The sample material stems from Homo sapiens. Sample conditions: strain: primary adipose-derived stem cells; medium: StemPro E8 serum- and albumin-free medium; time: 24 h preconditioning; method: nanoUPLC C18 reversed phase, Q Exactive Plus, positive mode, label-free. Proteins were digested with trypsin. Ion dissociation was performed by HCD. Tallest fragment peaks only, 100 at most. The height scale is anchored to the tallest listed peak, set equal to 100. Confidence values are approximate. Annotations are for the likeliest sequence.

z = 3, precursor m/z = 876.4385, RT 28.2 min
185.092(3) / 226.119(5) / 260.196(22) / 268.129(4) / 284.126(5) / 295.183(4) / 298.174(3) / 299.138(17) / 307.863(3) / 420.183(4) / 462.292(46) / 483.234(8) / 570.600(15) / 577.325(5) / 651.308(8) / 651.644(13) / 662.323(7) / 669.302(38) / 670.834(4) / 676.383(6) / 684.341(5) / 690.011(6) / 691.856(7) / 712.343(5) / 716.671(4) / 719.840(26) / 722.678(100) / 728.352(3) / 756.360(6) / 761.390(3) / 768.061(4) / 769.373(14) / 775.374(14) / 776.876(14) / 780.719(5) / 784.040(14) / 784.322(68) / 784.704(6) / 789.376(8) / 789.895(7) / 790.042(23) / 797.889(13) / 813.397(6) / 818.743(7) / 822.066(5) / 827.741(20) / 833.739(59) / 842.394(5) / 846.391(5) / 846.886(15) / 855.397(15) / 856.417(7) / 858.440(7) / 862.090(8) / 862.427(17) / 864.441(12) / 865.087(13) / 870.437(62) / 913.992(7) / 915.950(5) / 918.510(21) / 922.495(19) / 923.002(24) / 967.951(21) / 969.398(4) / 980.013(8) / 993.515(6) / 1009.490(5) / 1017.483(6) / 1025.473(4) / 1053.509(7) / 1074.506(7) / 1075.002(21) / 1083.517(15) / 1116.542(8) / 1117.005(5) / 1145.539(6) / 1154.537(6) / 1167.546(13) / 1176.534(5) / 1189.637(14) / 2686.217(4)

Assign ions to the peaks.
y2 +LK 260.196; y4 +TT 462.292; y5 +D 577.325; y6 +V 676.383; y8 +LE 918.510; y10 +RD 1189.637; y16++ 922.495; y17++ +D 980.013; b3 +YYR 483.234; b5 +AD 669.302; b6 +D 784.322; b8 +AN 969.398; b10 +VV 1167.546; b11++ +R 662.323; b12++ +D 719.840; b13++ +R 797.889; b14++ +D 855.397; b18++ 1083.517; y16-NH3++ 913.992; b13-NH3++ 789.376; b14-H2O++ 846.391; b14-NH3++ 846.886; b16-NH3++ 967.951; b17-NH3++ 1017.483; b18-H2O++ 1074.506; b18-NH3++ 1075.002; a2 299.138; precursor-H2O+++ 870.437; y16++ iso1 923.002

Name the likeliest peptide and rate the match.
YYRADDANVVRDRDLEVDTTLK [0.99]

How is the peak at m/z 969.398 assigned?
m/z 969.398 is due to b8, that is, the first 8 residues (YYRADDAN), charge 1+.

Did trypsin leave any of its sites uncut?
3, after R3, R11 and R13.

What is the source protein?
Collagen alpha-1(I) chain (COL1A1, P02452), residues 1215 to 1236.